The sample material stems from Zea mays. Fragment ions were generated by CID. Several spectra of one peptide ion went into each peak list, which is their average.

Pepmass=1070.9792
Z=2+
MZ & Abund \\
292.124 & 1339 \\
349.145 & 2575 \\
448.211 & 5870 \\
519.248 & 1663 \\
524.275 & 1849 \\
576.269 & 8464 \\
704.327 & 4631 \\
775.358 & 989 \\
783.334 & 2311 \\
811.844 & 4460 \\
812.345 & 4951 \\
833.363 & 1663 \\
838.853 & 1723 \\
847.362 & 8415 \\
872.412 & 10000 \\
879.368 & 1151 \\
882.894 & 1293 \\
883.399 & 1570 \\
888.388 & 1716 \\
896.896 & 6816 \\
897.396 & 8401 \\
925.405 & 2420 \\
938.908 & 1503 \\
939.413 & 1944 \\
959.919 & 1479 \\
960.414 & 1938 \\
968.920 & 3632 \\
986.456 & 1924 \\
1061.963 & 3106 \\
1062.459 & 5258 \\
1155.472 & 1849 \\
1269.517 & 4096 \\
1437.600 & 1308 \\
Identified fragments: 292.124 -> y2; 349.145 -> y3; 448.211 -> y4; 519.248 -> y5; 576.269 -> y6; 704.327 -> y7; 775.358 -> y8; 872.412 -> y9; 986.456 -> y10; 938.908 -> y17 2+; 879.368 -> b7; 1155.472 -> b9; 1269.517 -> b10; 1437.600 -> b12; 783.334 -> b13 2+; 811.844 -> b14 2+; 847.362 -> b15 2+; 896.896 -> b16 2+; 925.405 -> b17 2+; 968.920 -> b18 2+; 838.853 -> b15-NH3 2+; 888.388 -> b16-NH3 2+; 959.919 -> b18-H2O 2+; 960.414 -> b18-NH3 2+; 1061.963 -> prec-H2O 2+; 1062.459 -> prec-NH3 2+; 524.275 -> int(PAQGAV); 812.345 -> b14 2+ isotope; 897.396 -> b16 2+ isotope; 939.413 -> y17 2+ isotope
Best hit: TYWGFSHFENPAQGAVGSW
Match probability: 99%
Lower-ranked matches: n/a
Mods: none
Intensity explained: 96%
Order not fixed by the main ion series: T1-Y2, W3-H7, F8-E9